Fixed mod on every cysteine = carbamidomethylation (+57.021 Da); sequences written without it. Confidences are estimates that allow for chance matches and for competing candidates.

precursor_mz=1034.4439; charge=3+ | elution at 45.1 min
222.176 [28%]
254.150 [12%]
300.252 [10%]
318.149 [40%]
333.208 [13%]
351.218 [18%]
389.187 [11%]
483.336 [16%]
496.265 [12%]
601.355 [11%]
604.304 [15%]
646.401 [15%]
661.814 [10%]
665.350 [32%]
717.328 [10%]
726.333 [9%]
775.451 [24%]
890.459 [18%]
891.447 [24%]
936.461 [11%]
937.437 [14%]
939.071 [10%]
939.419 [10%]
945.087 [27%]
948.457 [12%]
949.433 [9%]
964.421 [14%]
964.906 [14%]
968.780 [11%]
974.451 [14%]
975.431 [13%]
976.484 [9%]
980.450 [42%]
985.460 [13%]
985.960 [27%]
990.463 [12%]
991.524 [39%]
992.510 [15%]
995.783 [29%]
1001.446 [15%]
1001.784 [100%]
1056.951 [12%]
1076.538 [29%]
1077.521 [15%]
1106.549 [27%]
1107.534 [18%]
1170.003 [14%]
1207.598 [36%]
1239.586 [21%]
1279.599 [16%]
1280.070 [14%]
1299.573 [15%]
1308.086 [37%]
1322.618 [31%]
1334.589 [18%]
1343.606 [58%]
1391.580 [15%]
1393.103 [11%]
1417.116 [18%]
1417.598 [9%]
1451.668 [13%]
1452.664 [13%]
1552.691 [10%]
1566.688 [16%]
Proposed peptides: {"GLM(ox)AGGR(+6)PEGQYS(ph)EDEDTDTDEYK(+4)EAK(+4)": "99%"}
Elemental formula: C117[13C]6H180[2H]8N33O56PS; Monoisotopic mass: 3100.3039 Da; Mass error: +1.9 ppm; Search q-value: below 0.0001; Taxon: Homo sapiens; Residues whose order the peaks leave open: G1-M3, G5-R7, P8-E9, S13-E14, A26-K27
Fragment assignments:
  222.176 y(2)
  254.150 b(3)-CH4SO
  318.149 b(3)
  333.208 y(3)-H2O
  351.218 y(3)
  389.187 b(4)
  483.336 y(4)
  496.265 y(8)^2
  601.355 b(7)-CH4SO
  604.304 y(10)^2
  646.401 y(5)
  661.814 y(11)^2
  665.350 b(7)
  717.328 y(12)-H2O^2
  726.333 y(12)^2
  775.451 y(6)
  890.459 y(7)
  891.447 b(9)
  948.457 b(10)
  964.421 y(16)-H3PO4^2
  991.524 y(8)
  1001.784 parent-H3PO4^3
  1056.951 y(18)-H3PO4^2
  1076.538 b(11)
  1106.549 y(9)
  1170.003 y(20)-H3PO4^2
  1207.598 y(10)
  1239.586 b(12)
  1308.086 y(23)-H3PO4^2
  1322.618 y(11)
  1343.606 y(24)-H3PO4^2
  1391.580 b(25)-H3PO4^2
  1417.116 y(25)-H3PO4^2
  1451.668 y(12)
  1452.664 y(12) M+1
  1552.691 b(15)-H3PO4
  1566.688 y(13)

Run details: The origin of the sample is Homo sapiens. Experimental condition: strain: Jurkat (CD22BBz CAR clone) co-incubated with NALM6; material: cells; time: 15 min co-incubation; extract: phosphopeptides (TiO2 and Fe-NTA enrichment); fraction: high pH fraction 5. Proteins were digested with trypsin. Mass spectrometer: Q Exactive HF-X. Fragmentation method: HCD.